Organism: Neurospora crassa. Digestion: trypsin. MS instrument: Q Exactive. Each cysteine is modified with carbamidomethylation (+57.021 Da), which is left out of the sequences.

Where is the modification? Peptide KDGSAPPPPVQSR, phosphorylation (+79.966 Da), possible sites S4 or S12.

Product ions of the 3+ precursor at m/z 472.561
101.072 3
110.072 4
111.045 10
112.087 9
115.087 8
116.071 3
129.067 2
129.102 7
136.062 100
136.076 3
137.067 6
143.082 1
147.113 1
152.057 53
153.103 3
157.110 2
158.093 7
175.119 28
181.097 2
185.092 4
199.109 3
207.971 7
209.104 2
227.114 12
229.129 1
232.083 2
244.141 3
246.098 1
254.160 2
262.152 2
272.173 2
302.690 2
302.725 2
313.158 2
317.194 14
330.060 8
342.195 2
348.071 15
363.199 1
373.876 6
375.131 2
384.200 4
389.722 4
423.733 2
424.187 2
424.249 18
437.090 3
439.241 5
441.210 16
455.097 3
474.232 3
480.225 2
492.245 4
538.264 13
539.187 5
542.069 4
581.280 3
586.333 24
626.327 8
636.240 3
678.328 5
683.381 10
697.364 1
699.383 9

The modification is on S4: KDGS(ph)APPPPVQSR. ion(s): y8++ at 439.241, y5 at 586.333 and y6 at 683.381 | fits: S4 | does not fit: S12.

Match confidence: 99%
Peak annotations: {"immonium Q": 101.072, "immonium R-NH3": 112.087, "y1-H2O": 157.110, "y1-NH3": 158.093, "y1": 175.119, "y2-H2O": 244.141, "y2": 262.152, "y6++": 342.195, "y8++": 439.241, "b5-H3PO4": 441.210, "b6-H3PO4": 538.264, "b5": 539.187, "y5": 586.333, "b6": 636.240, "y6": 683.381}